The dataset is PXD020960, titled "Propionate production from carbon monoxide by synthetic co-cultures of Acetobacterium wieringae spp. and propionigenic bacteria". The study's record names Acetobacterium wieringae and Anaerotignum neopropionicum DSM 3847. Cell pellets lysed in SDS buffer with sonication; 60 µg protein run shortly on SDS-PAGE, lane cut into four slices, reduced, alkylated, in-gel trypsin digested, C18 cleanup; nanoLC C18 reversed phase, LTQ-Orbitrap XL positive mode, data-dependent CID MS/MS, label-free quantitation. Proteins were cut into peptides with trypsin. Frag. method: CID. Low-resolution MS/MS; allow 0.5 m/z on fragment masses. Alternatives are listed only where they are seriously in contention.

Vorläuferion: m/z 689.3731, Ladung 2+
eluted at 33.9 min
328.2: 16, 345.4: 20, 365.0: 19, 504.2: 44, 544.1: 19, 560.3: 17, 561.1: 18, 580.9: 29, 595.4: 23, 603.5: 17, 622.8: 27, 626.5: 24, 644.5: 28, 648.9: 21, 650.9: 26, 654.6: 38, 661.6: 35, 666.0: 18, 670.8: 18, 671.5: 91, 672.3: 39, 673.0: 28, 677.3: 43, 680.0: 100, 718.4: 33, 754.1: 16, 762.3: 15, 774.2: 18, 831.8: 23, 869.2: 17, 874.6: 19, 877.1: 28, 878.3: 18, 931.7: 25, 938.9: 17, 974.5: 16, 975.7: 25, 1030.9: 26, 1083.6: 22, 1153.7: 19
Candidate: VTFVNVTIDDVR [probable, 90%]
Mods: none
Theoretical neutral mass: 1376.7300 Da
Precursor error: +1.2 ppm
Intensity explained: 23%
Backbone bonds with an ion: 4 of 11
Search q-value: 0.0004
Neutral mass: 1376.732 Da
Order not shown by the fragments: V1-F3, N5-V6, T7-I8, D9-R12
Fragment ions: 504.2 is y4, 680.0 is prec-H2O^2, 718.4 is y6, 874.6 is b8, 931.7 is y8, 1030.9 is y9